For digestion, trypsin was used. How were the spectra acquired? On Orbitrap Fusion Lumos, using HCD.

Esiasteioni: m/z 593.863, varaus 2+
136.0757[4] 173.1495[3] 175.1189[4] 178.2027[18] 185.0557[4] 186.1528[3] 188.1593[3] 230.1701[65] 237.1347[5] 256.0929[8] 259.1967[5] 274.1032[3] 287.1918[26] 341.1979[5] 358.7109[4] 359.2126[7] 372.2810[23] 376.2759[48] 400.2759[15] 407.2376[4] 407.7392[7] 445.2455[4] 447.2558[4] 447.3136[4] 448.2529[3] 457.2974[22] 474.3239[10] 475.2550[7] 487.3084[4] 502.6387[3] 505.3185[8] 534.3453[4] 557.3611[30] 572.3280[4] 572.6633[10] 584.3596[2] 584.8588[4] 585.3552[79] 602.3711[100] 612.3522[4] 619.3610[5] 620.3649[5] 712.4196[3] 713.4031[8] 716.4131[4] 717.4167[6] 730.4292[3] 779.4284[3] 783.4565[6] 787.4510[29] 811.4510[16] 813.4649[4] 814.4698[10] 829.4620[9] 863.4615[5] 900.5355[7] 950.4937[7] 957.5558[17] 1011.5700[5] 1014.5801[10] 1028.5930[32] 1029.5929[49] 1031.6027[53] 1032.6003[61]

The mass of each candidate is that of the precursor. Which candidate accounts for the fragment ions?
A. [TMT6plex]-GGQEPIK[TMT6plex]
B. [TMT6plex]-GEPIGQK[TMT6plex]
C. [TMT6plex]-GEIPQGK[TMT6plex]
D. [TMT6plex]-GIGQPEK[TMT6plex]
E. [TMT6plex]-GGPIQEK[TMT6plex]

Option: D; peptide: [TMT6plex]-GIGQPEK[TMT6plex]. Matched b and y fragment ions: 4 for A, 4 for B, 4 for C, 11 for D and 5 for E.

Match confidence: secure, 99%
Ion assignments: 376.2759 (y1 +K[TMT6plex]); 505.3185 (y2 +E); 602.3711 (y3 +P); 730.4292 (y4 +Q); 787.4510 (y5 +G); 900.5355 (y6 +I); 287.1918 (b1 +[TMT6plex]-G); 400.2759 (b2 +I); 457.2974 (b3 +G); 585.3552 (b4 +Q); 811.4510 (b6 +PE); 487.3084 (y2-H2O); 584.3596 (y3-H2O); 712.4196 (y4-H2O); 713.4031 (y4-NH3); 259.1967 (a1); 372.2810 (a2); 557.3611 (a4); 783.4565 (a6); 584.8588 (parent-H2O++); 230.1701 (cleaved tag)